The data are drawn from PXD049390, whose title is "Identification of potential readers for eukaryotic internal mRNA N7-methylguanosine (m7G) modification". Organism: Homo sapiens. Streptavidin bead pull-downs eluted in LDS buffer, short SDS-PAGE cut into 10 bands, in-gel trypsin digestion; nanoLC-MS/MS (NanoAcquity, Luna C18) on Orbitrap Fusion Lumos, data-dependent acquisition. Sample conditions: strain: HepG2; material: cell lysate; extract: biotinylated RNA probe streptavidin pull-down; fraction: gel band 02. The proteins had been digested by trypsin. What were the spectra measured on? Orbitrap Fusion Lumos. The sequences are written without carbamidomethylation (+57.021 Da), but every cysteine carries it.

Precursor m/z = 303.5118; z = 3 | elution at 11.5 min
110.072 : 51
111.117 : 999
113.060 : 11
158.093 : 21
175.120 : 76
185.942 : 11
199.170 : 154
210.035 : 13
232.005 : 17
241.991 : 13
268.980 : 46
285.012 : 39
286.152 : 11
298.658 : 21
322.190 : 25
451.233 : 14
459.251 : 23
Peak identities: y1 at 175.120, y2 at 322.190, y3 at 459.251, y4^2+ at 298.658, y1-NH3 at 158.093, H immonium at 110.072
Putative IDs: {"KALHHFR": "90%"}
Chemical formula: C42H65N15O8
Theoretical neutral mass: 907.5141 Da
Error: -0.5 ppm
Intensity explained: 14%
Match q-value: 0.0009
Protein match: DNA-directed RNA polymerase I subunit RPA1 (POLR1A, O95602)
Protein positions: 1064-1070
Organism: Homo sapiens
Measured neutral mass: 907.514 Da